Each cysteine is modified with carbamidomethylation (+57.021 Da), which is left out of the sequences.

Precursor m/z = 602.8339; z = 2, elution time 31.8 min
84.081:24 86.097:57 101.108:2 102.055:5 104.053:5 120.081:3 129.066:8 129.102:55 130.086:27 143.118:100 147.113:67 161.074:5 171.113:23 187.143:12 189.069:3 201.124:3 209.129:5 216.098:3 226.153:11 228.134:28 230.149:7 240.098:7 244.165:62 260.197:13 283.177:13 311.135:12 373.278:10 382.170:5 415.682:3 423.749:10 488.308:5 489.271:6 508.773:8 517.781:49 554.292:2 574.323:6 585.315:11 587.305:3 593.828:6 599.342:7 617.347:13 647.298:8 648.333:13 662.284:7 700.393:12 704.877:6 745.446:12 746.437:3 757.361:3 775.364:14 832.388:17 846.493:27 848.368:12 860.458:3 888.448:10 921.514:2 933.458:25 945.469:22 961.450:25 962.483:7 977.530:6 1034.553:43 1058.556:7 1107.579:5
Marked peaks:
- 147.113: y1 +K
- 260.197: y2 +I
- 373.278: y3 +L
- 488.308: y4 +D
- 617.347: y5 +E
- 745.446: y6 +K
- 846.493: y7 +T
- 423.749: y7^2+
- 977.530: y8 +M
- 489.271: y8^2+
- 1034.553: y9 +G
- 517.781: y9^2+
- 574.323: y10^2+ +I
- 171.113: b2 +GI
- 228.134: b3 +G
- 832.388: b8
- 945.469: b9 +L
- 1058.556: b10 +I
- 129.102: y1-H2O
- 130.086: y1-NH3
- 599.342: y5-H2O
- 508.773: y9-H2O^2+
- 143.118: a2
- 593.828: parent-H2O^2+
- 161.074: internal GM-CO
- 189.069: internal GM
- 230.149: internal TK
- 84.081: immonium K-NH3
- 86.097: immonium L/I
- 101.108: immonium K
- 102.055: immonium E
- 104.053: immonium M
Proposed peptides:
1. GIGMTKEDLIK | near certain, 99%
Precursor mass error: -0.1 ppm
Intensity explained: 68%
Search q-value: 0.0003
Neutral mass: 1203.653 Da
Order not shown by the fragments: none

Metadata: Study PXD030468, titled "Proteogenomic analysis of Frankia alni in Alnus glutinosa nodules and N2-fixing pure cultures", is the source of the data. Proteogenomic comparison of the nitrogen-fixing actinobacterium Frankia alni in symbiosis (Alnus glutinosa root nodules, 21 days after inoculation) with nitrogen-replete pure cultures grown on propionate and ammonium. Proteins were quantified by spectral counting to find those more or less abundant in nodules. Recorded for this sample: organism: Frankia alni; strain: ACN14a. Digested with trypsin. The spectra were recorded on Q Exactive HF.